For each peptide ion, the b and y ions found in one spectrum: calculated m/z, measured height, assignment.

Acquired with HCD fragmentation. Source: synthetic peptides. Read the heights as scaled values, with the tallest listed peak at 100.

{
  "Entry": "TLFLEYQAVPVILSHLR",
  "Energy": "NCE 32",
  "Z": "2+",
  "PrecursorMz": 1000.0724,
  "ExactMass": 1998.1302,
  "data": [[175.119,4.0,"y1"],[215.139,22.0,"b2"],[288.203,2.0,"y2"],[362.207,29.0,"b3"],[425.262,3.0,"y3"],[475.292,7.0,"b4"],[512.294,8.0,"y4"],[604.334,8.0,"b5"],[625.378,8.0,"y5"],[738.462,5.0,"y6"],[767.397,3.0,"b6"],[837.531,2.0,"y7"],[895.456,2.0,"b7"],[934.583,100.0,"y8"],[966.493,5.0,"b8"],[1033.652,24.0,"y9"],[1104.689,33.0,"y10"],[1232.747,26.0,"y11"],[1395.811,27.0,"y12"],[1524.853,13.0,"y13"],[1637.937,3.0,"y14"]]
}

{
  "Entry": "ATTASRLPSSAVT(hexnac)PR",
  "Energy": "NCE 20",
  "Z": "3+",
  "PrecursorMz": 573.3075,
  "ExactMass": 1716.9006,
  "data": [[173.092,22.0,"b2"],[272.172,2.0,"y2"],[274.140,1.0,"b3"],[294.659,1.0,"b6++"],[345.177,2.0,"b4"],[351.201,2.0,"b7++"],[399.727,2.0,"b8++"],[417.222,1.0,"y6++"],[443.243,2.0,"b9++"],[486.759,2.0,"b10++"],[509.264,9.0,"y8++"],[522.278,6.0,"b11++"],[565.806,1.0,"y9++"],[571.812,2.0,"b12++"],[576.299,5.0,"y3"],[588.310,1.0,"b6"],[643.857,4.0,"y10++"],[675.367,9.0,"y4"],[687.373,23.0,"y11++"],[701.394,6.0,"b7"],[722.891,30.0,"y12++"],[746.404,2.0,"y5"],[773.415,100.0,"y13++"],[823.939,2.0,"y14++"],[833.436,2.0,"y6"],[885.479,1.0,"b9"],[920.468,2.0,"y7"],[972.511,1.0,"b10"],[1017.521,3.0,"y8"],[1043.548,1.0,"b11"]]
}

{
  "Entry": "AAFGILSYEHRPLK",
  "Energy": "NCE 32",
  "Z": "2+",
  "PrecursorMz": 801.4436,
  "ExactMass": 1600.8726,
  "data": [[143.081,7.0,"b2"],[147.113,10.0,"y1"],[290.150,8.0,"b3"],[347.171,67.0,"b4"],[357.250,18.0,"y3"],[460.255,27.0,"b5"],[513.351,17.0,"y4"],[515.277,8.0,"y8++"],[571.819,26.0,"y9++"],[573.340,6.0,"b6"],[628.362,7.0,"y10++"],[650.410,42.0,"y5"],[656.872,28.0,"y11++"],[728.391,6.0,"b13++"],[730.406,42.0,"y12++"],[765.925,12.0,"y13++"],[779.452,22.0,"y6"],[942.516,27.0,"y7"],[1029.548,97.0,"y8"],[1142.632,100.0,"y9"],[1245.637,10.0,"b11"],[1312.737,22.0,"y11"]]
}

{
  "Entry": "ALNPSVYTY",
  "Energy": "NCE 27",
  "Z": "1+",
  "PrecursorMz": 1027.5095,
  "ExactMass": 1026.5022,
  "data": [[185.128,11.0,"b2"],[283.129,8.0,"y2"],[299.171,53.0,"b3"],[396.224,10.0,"b4"],[446.192,9.0,"y3"],[483.256,18.0,"b5"],[545.261,4.0,"y4"],[582.325,42.0,"b6"],[632.293,12.0,"y5"],[729.345,100.0,"y6"],[745.388,26.0,"b7"],[843.388,10.0,"y7"],[846.436,16.0,"b8"]]
}

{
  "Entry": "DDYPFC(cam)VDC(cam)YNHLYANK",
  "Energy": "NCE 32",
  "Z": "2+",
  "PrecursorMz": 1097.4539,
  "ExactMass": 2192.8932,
  "data": [[147.113,25.0,"y1"],[231.061,37.0,"b2"],[261.156,76.0,"y2"],[332.193,87.0,"y3"],[394.124,50.0,"b3"],[491.177,45.0,"b4"],[495.256,100.0,"y4"],[608.340,48.0,"y5"],[638.246,8.0,"b5"],[649.285,4.0,"y10++"],[745.399,44.0,"y6"],[778.835,35.0,"y12++"],[798.276,10.0,"b6"],[852.369,23.0,"y13++"],[859.442,31.0,"y7"],[897.345,5.0,"b7"],[900.895,93.0,"y14++"],[967.380,8.0,"b15++"],[982.427,20.0,"y15++"],[1022.505,23.0,"y8"],[1172.402,2.0,"b9"],[1182.536,47.0,"y9"],[1297.563,88.0,"y10"],[1396.631,40.0,"y11"],[1556.662,42.0,"y12"],[1586.568,8.0,"b12"],[1699.652,5.0,"b13"],[1703.730,19.0,"y13"],[1800.783,20.0,"y14"],[1862.715,4.0,"b14"]]
}

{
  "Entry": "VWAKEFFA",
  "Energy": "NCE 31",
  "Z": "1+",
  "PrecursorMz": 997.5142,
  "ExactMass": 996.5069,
  "data": [[286.155,100.0,"b2"],[357.192,65.0,"b3"],[485.287,22.0,"b4"],[614.330,89.0,"b5"],[641.329,41.0,"y5"],[712.366,20.0,"y6"],[761.398,57.0,"b6"],[908.466,24.0,"b7"]]
}